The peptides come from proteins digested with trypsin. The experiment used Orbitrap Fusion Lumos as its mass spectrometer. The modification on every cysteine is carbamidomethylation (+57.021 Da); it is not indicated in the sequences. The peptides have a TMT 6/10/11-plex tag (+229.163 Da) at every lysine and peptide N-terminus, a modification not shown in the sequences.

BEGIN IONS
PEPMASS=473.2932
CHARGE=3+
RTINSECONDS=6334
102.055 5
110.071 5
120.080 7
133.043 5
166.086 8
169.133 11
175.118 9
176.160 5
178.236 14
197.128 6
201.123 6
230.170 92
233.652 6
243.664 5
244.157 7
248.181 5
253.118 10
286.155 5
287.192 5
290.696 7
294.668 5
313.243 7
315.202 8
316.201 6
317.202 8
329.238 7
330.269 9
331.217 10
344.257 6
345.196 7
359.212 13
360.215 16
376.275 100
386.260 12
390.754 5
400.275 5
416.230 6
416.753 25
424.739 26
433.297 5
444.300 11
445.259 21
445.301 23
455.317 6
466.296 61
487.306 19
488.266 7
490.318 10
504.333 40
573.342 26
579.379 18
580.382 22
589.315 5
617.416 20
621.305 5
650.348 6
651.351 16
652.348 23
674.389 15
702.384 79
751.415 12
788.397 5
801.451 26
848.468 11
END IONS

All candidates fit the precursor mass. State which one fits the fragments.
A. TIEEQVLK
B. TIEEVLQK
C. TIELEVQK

Select B (TIEEVLQK). In terms of matched b and y ions, the counts are 5 for A, 8 for B and 5 for C.

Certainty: 0.99
What each peak is: 376.275: y1, 504.333: y2, 617.416: y3, 331.217: b1, 444.300: b2, 573.342: b3, 702.384: b4, 801.451: b5, 487.306: y2-17, 244.157: y2-17(2+), 674.389: a4, 102.055: imm E, 230.170: tag ion